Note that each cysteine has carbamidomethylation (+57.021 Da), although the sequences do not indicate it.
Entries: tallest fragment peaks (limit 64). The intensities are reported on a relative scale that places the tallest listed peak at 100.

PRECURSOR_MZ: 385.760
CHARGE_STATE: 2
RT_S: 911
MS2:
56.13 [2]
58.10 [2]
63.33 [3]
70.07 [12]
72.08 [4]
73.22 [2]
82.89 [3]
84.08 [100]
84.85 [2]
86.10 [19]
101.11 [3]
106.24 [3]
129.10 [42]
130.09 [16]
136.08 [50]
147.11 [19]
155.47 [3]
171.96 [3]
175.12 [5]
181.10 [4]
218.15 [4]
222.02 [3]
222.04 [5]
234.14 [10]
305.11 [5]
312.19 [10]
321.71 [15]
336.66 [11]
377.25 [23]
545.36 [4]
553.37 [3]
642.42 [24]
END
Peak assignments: 70.07 [imm(P)]; 84.08 [imm(K-NH3)]; 86.10 [imm(L/I)]; 101.11 [a1]; 129.10 [y1-H2O]; 130.09 [y1-NH3]; 147.11 [y1]; 218.15 [y2]; 312.19 [internal-PTL]; 321.71 [y6++]; 377.25 [precursor-NH3++]; 545.36 [y5]; 553.37 [b5]; 642.42 [y6]
Potential peptides: {"KPTLIAK": "80%", "KPTIIAK": "10%"}

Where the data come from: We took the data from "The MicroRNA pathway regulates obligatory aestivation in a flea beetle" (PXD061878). The material is from Psylliodes chrysocephalus. Protease used: trypsin. These are HCD spectra acquired on Q Exactive.